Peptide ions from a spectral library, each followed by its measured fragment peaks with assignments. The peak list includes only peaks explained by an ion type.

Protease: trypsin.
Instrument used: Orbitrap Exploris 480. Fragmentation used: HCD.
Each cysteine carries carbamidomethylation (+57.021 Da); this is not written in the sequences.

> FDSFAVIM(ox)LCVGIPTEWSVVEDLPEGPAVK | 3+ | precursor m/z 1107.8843
120.08[92] [F immonium]
130.09[55] [y1-NH3]
147.11[82] [y1]
159.09[175] [W immonium]
171.11[47] [internal AV]
181.10[70] [internal PT-H2O]
199.11[68] [internal PT]
263.10[41] [b2]
284.12[50] [internal PEG]
306.14[51] [internal SFA]
310.14[199] [internal PTE-H2O]
317.13[69] [internal CVG]
328.15[207] [internal PTE]
332.12[53] [b3-H2O]
344.15[48] [internal VED]
350.13[49] [b3]
405.21[52] [internal SFAV]
414.27[120] [y4]
421.17[73] [internal DSFA]
430.21[47] [internal LCVG]
452.21[59] [internal PEGPA]
471.29[243] [y5]
502.23[39] [internal EWSV]
514.23[129] [internal PTEW]
551.28[102] [internal PEGPAV]
568.24[89] [b5]
601.26[74] [internal PTEWS]
649.29[54] [b6-H2O]
667.31[158] [b6]
697.39[999] [y7]
700.33[68] [internal PTEWSV]
762.38[56] [b7-H2O]
780.39[116] [b7]
810.47[270] [y8]
925.50[319] [y9]
926.97[110] [y17^2+]
927.43[80] [b8]
1036.53[46] [y10-H2O]
1040.51[84] [b9]
1054.54[508] [y10]
1153.61[710] [y11]
1200.54[42] [b10]
1252.68[183] [y12]
1299.61[42] [b11]
1339.71[264] [y13]
1356.63[126] [b12]
1469.71[156] [b13]
1525.79[111] [y14]
1852.93[152] [y17]
How sure: 99%

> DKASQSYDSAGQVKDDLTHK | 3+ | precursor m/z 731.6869
110.07[455] [H immonium]
129.10[999] [y1-H2O]
130.09[76] [y1-NH3]
136.08[70] [Y immonium]
147.11[169] [y1]
184.11[79] [y3-H2O^2+]
216.10[94] [internal SQ]
226.12[462] [b2-H2O]
227.10[54] [b2-NH3]
228.13[139] [internal QV]
239.11[49] [internal TH]
244.13[299] [b2]
266.16[105] [y2-H2O]
284.17[216] [y2]
287.17[58] [a3]
297.16[196] [b3-H2O]
315.17[314] [b3]
385.22[85] [y3]
402.20[70] [b4]
428.73[58] [y7^2+]
498.30[122] [y4]
530.26[81] [b5]
570.80[81] [y10^2+]
613.33[95] [y5]
649.84[138] [y12^2+]
693.35[83] [y19^3+]
693.68[137] [y19^3+ M+1]
707.35[70] [y13^2+]
710.35[64] [y6-H2O]
725.68[258] [parent-H2O^3+]
728.36[222] [y6]
780.36[55] [b7]
788.89[131] [y14^2+]
823.39[63] [y15-H2O^2+]
832.40[318] [y15^2+]
838.44[50] [y7-H2O]
848.38[71] [b16^2+]
856.45[281] [y7]
887.42[49] [y16-H2O^2+]
887.92[160] [y16-NH3^2+]
895.38[110] [b8]
896.44[87] [y16^2+]
930.94[83] [y17-H2O^2+]
931.44[104] [y17-NH3^2+]
939.95[462] [y17^2+]
955.53[174] [y8]
966.46[138] [y18-H2O^2+]
975.47[467] [y18^2+]
982.41[51] [b9]
1053.45[65] [b10]
1110.47[62] [b11]
1140.60[182] [y10]
1211.65[69] [y11]
1238.53[99] [b12]
1298.67[81] [y12]
1337.60[71] [b13]
1413.70[92] [y13]
How sure: 99%